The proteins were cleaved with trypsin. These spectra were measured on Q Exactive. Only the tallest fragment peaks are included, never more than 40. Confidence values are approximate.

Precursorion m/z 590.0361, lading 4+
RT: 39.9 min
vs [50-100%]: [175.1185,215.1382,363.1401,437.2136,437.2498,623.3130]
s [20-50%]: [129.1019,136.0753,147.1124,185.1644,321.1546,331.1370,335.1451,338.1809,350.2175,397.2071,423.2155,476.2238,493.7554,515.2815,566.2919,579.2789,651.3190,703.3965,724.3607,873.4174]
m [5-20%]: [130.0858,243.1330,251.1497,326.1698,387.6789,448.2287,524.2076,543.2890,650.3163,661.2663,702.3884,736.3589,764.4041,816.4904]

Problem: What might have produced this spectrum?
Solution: VLHEAEGHIVTCETNTGEVYR, 99%

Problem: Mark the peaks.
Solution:
y1 175.12
y2 338.18
y3 437.25
y4 566.29
y5 623.31
y6 724.36
b3 350.22
b7 736.36
b8 873.42
b8^2 437.21
b9^2 493.76
b10^2 543.29
y2-NH3 321.15
a2 185.16
int. LH 251.15
imm(Y) 136.08

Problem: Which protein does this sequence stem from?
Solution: Small nuclear ribonucleoprotein Sm D3 (Snrpd3, P62320), residues 9 to 29.